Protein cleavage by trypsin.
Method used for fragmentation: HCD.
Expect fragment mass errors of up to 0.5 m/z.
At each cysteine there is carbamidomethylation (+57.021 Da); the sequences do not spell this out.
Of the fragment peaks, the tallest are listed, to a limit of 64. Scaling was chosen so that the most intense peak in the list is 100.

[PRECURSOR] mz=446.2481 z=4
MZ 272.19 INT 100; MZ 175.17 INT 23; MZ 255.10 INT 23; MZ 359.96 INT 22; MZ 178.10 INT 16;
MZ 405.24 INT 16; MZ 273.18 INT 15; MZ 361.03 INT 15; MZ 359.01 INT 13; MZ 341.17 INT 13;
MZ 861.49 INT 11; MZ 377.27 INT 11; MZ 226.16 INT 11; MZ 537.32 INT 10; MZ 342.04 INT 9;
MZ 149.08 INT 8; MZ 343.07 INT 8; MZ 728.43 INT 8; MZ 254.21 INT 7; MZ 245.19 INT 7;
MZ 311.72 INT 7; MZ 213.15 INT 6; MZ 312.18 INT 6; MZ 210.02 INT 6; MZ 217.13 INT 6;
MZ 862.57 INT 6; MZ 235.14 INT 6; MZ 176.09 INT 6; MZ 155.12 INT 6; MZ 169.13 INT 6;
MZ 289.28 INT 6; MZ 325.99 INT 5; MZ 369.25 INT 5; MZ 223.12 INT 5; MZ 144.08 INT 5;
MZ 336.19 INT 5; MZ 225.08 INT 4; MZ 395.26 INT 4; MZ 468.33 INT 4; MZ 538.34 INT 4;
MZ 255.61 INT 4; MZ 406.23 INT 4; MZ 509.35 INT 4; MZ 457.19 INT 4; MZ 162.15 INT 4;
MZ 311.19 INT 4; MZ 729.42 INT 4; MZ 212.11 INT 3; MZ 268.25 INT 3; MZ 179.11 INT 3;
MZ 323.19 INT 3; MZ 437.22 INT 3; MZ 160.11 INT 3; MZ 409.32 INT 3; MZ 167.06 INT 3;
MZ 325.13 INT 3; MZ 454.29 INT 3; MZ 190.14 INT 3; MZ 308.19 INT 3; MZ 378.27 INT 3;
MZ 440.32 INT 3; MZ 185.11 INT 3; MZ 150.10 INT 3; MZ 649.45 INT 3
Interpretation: PKDPVIPGIHPFPDPR
Probability: 85%
Mods: none | Elemental formula: C84H128N22O21 | Monoisotopic mass: 1780.9624 Da | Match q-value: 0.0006 | Precursor neutral mass: 1780.963 Da | Residues whose order the peaks leave open: P1-K2, P4-V5, I6-H10, P11-D14
Marked peaks:
y2	272.19
y1	175.17
y2-NH3	255.10
b3	341.17
b2	226.16
b5	537.32
y6	728.43
y2-H2O	254.21
y3-H2O	369.25
b5 13C	538.34
b3-H2O	323.19